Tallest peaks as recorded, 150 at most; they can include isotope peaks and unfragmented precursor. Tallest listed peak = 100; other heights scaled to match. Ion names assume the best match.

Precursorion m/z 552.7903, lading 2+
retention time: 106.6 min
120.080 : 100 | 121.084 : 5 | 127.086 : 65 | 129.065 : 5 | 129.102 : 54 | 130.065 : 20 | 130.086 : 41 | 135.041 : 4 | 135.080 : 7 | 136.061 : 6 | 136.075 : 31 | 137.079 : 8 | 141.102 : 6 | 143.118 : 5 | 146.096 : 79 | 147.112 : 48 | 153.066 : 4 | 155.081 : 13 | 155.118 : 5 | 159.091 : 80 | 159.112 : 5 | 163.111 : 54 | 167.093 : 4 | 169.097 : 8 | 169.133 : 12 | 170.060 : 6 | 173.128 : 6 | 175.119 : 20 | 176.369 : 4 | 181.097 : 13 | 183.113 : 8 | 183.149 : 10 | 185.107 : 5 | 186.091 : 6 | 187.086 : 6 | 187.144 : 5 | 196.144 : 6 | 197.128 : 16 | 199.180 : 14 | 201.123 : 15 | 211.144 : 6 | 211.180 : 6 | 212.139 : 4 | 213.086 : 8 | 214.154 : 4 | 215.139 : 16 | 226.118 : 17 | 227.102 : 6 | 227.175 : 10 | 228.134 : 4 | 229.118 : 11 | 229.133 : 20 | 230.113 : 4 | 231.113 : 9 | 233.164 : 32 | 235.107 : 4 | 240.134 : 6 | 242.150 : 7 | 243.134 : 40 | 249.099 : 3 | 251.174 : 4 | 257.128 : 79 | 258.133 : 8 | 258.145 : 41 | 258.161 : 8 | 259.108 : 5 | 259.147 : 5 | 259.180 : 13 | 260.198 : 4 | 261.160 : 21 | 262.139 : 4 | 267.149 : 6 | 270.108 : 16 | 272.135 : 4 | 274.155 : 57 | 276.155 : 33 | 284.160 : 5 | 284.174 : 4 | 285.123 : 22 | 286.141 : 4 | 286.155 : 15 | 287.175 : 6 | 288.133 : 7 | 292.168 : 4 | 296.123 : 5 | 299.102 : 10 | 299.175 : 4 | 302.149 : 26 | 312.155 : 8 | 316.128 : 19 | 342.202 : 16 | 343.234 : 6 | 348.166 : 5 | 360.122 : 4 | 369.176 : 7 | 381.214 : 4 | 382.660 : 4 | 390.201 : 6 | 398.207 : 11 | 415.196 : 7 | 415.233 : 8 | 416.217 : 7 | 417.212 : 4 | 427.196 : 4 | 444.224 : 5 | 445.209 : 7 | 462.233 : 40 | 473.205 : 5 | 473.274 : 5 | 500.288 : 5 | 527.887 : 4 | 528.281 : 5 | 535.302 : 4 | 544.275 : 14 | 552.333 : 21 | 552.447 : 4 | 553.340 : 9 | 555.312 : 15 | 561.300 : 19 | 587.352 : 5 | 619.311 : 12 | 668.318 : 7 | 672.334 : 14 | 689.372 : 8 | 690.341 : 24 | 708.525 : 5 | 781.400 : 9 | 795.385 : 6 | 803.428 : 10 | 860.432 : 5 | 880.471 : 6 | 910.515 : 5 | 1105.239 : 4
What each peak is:
m/z 120.08: F immonium
m/z 121.08: F immonium 13C
m/z 127.09: a1
m/z 129.10: y1-H2O
m/z 130.09: y1-NH3
m/z 147.11: y1
m/z 155.08: b1
m/z 159.09: W immonium
m/z 201.12: int EV-CO
m/z 215.14: int LE-CO
m/z 229.12: int EV
m/z 233.16: int FL-CO
m/z 243.13: int LE
m/z 258.15: y2-H2O
m/z 258.16: int VW-CO
m/z 259.15: y2-H2O 13C
m/z 261.16: int FL
m/z 274.16: a2
m/z 276.16: y2
m/z 285.12: b2-NH3
m/z 286.16: int VW
m/z 288.13: int WE-CO
m/z 302.15: b2
m/z 316.13: int WE
m/z 342.20: int LEV
m/z 390.20: int FLE
m/z 398.21: b3-NH3
m/z 415.20: int EVW
m/z 415.23: b3
m/z 444.22: y3-H2O
m/z 445.21: y3-NH3
m/z 462.23: y3
m/z 528.28: int LEVW
m/z 544.28: b4
m/z 561.30: y4
m/z 672.33: y5-H2O
m/z 690.34: y5
m/z 803.43: y6
Sequence: [Delta:H(2)C(2)]-QFLEVWEK
Confidence in the match: probable
Modifications: an acetaldehyde adduct on the N-terminus; Calculated mass: 1103.5651 Da; Precursor error: +0.8 ppm; Backbone bonds with an ion: 7 of 7; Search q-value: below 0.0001; Protein's organism: Homo sapiens

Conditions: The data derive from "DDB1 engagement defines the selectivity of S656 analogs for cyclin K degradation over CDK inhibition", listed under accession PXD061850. Biological source: Homo sapiens. The sample: strain: OCI-AML5; material: cells. Digestion: trypsin. Instrument used: Q Exactive HF. Fragmentation used: HCD.